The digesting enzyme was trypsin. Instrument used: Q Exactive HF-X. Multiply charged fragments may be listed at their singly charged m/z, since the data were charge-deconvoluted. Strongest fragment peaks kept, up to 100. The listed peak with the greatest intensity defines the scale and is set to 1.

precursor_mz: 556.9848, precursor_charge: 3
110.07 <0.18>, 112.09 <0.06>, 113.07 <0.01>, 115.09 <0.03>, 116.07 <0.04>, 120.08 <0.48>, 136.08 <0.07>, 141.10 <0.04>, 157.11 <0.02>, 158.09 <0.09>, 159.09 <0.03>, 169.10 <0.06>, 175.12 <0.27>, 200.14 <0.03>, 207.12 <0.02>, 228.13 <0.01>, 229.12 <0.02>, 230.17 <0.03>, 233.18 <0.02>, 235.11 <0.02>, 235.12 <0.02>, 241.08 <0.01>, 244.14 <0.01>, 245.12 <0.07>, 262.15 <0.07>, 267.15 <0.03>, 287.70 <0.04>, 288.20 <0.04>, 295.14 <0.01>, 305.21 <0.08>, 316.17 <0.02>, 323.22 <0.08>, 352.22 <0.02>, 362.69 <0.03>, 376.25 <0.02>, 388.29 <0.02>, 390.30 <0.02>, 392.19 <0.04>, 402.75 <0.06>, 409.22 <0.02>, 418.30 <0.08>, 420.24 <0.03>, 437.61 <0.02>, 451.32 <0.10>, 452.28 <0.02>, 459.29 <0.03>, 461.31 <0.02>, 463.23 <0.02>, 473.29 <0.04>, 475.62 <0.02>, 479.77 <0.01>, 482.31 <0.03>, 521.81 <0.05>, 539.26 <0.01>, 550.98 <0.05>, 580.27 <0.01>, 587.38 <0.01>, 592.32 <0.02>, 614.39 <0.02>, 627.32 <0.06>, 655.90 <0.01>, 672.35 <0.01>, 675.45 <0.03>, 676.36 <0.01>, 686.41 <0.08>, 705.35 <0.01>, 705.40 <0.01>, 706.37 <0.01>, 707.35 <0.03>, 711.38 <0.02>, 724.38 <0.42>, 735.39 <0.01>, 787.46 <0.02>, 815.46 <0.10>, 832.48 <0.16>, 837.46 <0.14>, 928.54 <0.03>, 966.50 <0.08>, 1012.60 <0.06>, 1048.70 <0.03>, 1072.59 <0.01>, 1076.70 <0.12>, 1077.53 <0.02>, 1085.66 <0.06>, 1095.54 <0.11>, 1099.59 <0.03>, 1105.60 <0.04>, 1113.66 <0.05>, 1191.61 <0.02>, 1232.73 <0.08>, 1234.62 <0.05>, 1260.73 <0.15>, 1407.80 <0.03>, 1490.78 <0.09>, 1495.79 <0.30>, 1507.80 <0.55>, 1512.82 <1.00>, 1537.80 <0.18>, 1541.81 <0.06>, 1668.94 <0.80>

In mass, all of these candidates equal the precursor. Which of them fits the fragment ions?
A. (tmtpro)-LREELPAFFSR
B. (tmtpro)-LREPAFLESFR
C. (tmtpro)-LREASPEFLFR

A fits best. Matched b and y ions by option: 18 for A, 8 for B and 7 for C.

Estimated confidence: very high, 99%
Fragment annotation: 1668.94 [precursor] | 120.08 [imm. F] | 724.38 [y6] | 175.12 [y1] | 832.48 [b4] | 1260.73 [b8] | 837.46 [y7] | 1095.54 [y9] | 815.46 [b4-NH3] | 158.09 [y1-NH3] | 305.21 [intact tag] | 418.30 [b1] | 1232.73 [a8] | 686.41 [b3-NH3] | 966.50 [y8] | 262.15 [y2] | 245.12 [y2-NH3] | 112.09 [imm. R-NH3] | 627.32 [y5] | 1085.66 [a7] | 1234.62 [y10-NH3] | 1113.66 [b7] | 521.81 [b6++] | 550.98 [precursor-H2O+++] | 392.19 [y3-NH3] | 473.29 [b5++] | 287.70 [b2++] | 1407.80 [b9] | 675.45 [a3] | 928.54 [b5-NH3] | 362.69 [y6++] | 707.35 [y6-NH3] | 157.11 [y1-H2O] | 316.17 [internal-PAF] | 409.22 [y3] | 390.30 [a1] | 463.23 [internal-PAFF] | 352.22 [b3++] | 1077.53 [y9-H2O] | 706.37 [y6-H2O] | 244.14 [y2-H2O] | 539.26 [y4-NH3]